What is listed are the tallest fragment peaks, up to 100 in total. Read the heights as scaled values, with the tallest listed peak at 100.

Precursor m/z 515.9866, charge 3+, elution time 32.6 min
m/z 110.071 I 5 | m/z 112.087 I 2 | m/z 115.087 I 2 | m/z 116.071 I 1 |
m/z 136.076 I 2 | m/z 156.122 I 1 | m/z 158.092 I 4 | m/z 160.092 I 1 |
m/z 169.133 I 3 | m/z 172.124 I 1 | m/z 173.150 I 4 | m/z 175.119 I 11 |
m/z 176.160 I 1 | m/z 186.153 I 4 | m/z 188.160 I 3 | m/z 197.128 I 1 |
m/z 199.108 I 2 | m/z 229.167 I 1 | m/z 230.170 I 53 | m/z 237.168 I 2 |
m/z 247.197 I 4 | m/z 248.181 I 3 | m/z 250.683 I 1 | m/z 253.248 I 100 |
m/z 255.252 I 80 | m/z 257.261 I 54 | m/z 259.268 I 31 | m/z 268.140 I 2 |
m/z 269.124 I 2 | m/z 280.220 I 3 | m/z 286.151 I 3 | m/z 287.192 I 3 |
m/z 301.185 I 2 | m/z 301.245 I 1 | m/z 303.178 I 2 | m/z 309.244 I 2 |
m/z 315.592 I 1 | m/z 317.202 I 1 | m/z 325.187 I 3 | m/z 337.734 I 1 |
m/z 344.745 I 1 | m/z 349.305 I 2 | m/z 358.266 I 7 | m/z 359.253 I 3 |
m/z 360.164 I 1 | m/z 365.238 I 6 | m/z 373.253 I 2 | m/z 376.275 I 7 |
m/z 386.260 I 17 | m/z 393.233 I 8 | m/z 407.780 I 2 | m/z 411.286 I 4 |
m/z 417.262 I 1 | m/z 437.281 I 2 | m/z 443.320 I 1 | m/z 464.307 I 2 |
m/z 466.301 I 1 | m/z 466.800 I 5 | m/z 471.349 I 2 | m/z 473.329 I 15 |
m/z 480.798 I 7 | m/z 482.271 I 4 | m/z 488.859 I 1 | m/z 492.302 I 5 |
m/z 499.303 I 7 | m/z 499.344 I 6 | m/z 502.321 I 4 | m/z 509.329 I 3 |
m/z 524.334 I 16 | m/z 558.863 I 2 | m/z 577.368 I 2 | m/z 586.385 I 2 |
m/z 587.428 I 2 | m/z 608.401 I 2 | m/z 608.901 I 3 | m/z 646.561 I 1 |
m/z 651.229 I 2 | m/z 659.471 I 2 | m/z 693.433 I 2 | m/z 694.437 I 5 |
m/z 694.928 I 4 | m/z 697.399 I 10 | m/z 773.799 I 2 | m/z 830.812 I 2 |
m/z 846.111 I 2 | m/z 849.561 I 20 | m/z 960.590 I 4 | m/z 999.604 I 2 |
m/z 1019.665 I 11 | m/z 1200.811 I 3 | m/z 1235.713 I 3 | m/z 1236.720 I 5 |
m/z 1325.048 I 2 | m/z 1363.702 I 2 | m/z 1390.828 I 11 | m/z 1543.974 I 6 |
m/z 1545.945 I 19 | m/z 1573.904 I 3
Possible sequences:
#1 (+229.16)-YVK(+229.16)PTPVQR 90%
Modifications: a TMT 6/10/11-plex tag on the N-terminus and a TMT 6/10/11-plex tag on K3
Molecular formula: C66[13C]8H122N16[15N]2O17
Calculated monoisotopic mass: 1544.9444 Da
Explained intensity: 26%
Bond coverage: 6 of 8
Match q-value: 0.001
Precursor neutral mass: 1544.938 Da
Identified fragments: whole tag (230.170); b3 (849.561); prec (1545.945); b5^2 (524.334); y1 (175.119); y6 (697.399); b1 (393.233); y4 (499.303); a1 (365.238); b2 (492.302); y1-17 (158.092); y4-17 (482.271); y2-17 (286.151); imm(Y) (136.076); a2 (464.307); y2 (303.178); y8^2 (577.368); imm(R-17) (112.087)

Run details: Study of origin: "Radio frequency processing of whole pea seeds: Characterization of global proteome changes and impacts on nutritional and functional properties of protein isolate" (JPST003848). Sampled organism(s): Lathyrus oleraceus subsp. oleraceus. Experimental condition: material: seed protein isolate. Proteins were subjected to digestion with trypsin. Acquired on Q Exactive.